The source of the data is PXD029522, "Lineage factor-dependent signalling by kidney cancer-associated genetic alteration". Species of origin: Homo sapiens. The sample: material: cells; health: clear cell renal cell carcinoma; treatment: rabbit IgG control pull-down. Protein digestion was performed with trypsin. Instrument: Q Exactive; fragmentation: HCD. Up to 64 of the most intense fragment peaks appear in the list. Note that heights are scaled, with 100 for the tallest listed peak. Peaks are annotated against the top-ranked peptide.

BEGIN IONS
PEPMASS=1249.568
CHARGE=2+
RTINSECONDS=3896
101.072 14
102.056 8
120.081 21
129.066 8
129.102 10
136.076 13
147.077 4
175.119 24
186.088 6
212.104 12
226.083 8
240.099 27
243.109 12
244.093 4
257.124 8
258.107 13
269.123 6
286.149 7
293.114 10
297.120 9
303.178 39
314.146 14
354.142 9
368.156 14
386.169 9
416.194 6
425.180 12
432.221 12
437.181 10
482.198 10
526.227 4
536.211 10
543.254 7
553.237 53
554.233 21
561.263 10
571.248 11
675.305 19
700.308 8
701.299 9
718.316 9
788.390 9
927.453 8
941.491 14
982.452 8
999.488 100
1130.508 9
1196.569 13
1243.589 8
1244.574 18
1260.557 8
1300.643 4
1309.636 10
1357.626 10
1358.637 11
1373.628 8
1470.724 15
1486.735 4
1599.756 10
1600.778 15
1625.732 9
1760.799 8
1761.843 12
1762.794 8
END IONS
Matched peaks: y1 175.119, y2 303.178, y3 432.221, y4 561.263, y5 675.305, y6 788.390, y8 999.488, y10 1260.557, y12 1486.735, b2 258.107, b3 386.169, y2-NH3 286.149, y4-H2O 543.254, y8-NH3 982.452, y10-CH4SO 1196.569, b2-H2O 240.099, b3-H2O 368.156, b6-H2O 701.299, a1 102.056, internal PN 212.104, internal QN[Deamidated] 244.093, internal QQ 257.124, internal YE 293.114, immonium Q 101.072, immonium F 120.081, immonium Y 136.076
Interpretation: EQQN[Deamidated]AFYEILNM[Oxidation]PNLNEEQR isolated at M+1 - toss-up; EQQNAFYEILN[Deamidated]M[Oxidation]PN[Deamidated]LNEEQR - long shot
Protein: Immunoglobulin G-binding protein A (spa, P38507); Species: Staphylococcus aureus; Measured neutral mass: 2497.121 Da (M+1 peak)